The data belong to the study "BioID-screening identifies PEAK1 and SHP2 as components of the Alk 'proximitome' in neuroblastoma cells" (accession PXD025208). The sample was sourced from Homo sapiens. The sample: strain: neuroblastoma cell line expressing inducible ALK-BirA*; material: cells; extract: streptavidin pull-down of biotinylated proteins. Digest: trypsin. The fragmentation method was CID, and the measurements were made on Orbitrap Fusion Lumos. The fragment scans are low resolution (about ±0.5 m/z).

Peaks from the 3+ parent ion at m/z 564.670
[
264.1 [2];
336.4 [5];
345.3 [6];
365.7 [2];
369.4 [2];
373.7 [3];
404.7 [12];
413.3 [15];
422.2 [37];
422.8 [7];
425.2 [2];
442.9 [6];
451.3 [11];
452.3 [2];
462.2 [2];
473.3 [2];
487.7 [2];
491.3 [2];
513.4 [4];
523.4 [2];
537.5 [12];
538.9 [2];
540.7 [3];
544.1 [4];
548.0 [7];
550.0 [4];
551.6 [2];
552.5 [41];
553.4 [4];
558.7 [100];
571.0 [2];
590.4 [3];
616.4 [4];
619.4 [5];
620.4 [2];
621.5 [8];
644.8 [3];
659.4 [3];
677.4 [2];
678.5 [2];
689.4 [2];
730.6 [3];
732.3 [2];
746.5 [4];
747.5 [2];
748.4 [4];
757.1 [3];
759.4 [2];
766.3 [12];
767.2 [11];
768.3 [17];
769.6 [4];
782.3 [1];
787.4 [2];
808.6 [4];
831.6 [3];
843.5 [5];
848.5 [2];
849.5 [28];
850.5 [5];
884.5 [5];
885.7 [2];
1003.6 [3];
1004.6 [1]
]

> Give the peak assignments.
ion	m/z
y1 +K[TMTpro]	451.3
y3 +HT	689.4
y3(2+)	345.3
y4 +G	746.5
y4(2+)	373.7
y5 +P	843.5
y5(2+)	422.2
y10(2+)	644.8
b3 +[TMTpro]-VSV	590.4
b5 +SA	748.4
b6 +T	849.5
b6(2+)	425.2
b8 +PG	1003.6
b10(2+) +HT	621.5
y5-H2O(2+)	413.3
b4-H2O	659.4
parent-H2O(3+)	558.7
y1 iso1	452.3
y4 iso1	747.5
b6 iso1	850.5
b8 iso1	1004.6

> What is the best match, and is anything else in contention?
[TMTpro]-VSVSATPGHTK[TMTpro]
Confidence in the match: firm

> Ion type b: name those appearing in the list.
b3, b5, b6, b8 and b10.

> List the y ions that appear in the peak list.
y1, y3, y4, y5 and y10.